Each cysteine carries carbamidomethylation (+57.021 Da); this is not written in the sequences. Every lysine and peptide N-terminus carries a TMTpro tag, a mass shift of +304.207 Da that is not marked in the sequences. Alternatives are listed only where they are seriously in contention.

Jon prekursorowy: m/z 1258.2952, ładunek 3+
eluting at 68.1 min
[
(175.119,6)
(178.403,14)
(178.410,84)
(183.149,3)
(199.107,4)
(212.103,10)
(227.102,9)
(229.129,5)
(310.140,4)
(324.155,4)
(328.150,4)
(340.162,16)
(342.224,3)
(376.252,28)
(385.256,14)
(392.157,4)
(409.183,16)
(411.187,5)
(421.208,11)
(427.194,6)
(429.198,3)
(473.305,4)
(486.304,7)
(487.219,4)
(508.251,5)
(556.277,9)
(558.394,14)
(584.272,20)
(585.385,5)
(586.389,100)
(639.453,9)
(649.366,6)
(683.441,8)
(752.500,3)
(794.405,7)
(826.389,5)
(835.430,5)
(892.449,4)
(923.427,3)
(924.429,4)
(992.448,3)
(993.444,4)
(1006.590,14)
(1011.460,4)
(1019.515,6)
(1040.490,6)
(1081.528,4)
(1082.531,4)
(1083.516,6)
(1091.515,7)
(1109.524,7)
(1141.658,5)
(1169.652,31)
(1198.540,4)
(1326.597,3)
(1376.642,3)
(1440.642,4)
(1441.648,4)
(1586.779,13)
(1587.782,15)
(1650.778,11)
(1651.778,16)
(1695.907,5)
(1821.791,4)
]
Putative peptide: APLPPPEYPNQSVPETTPLNQDTM(ox)GEYTPLR 99%
Modifications: oxidation on M24 | Calculated monoisotopic mass: 3771.8626 Da | Precursor mass error: +0.3 ppm | Explained intensity: 64% | Cleavages seen: 16 of 30 | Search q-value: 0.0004 | Protein match: Dystroglycan 1 (DAG1, Q14118) | Position in protein: 824-854 | Precursor neutral mass: 3771.864 Da
Interpreted peaks: 175.119 (y(1)) | 385.256 (y(3)) | 486.304 (y(4)) | 649.366 (y(5)) | 835.430 (y(7)) | 1083.516 (y(9)) | 1198.540 (y(10)) | 1326.597 (y(11)) | 1440.642 (y(12)) | 1650.778 (y(14)) | 376.252 (b(1)) | 473.305 (b(2)) | 586.389 (b(3)) | 683.441 (b(4)) | 1006.590 (b(7)) | 1169.652 (b(8)) | 1019.515 (y(9)-64) | 1376.642 (y(12)-64) | 1586.779 (y(14)-64) | 558.394 (a(3)) | 1141.658 (a(8)) | 199.107 (internal-TP) | 212.103 (internal-PN) | 227.102 (internal-PE) | 310.140 (internal-PET-18) | 324.155 (internal-PPE) | 328.150 (internal-PET) | 340.162 (internal-PNQ) | 421.208 (internal-PPPE) | 427.194 (internal-PNQS) | 429.198 (internal-PETT) | 487.219 (internal-PPEY) | 584.272 (internal-PPPEY) | 1441.648 (y(12) isotope) | 1587.782 (y(14)-64 isotope) | 1651.778 (y(14) isotope)

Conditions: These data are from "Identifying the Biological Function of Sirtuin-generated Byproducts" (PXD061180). Source species: Homo sapiens. Sample details: strain: HCT116; material: cell lysate; extract: soluble fraction after 48-58 °C heat gradient; multiplexed treatments: water control, O-acetyl-ADP-ribose, ADP-ribose, nicotinamide, NAD, AMP (1 mM each). Digestion was done with trypsin. Instrument: Orbitrap Fusion Lumos, HCD.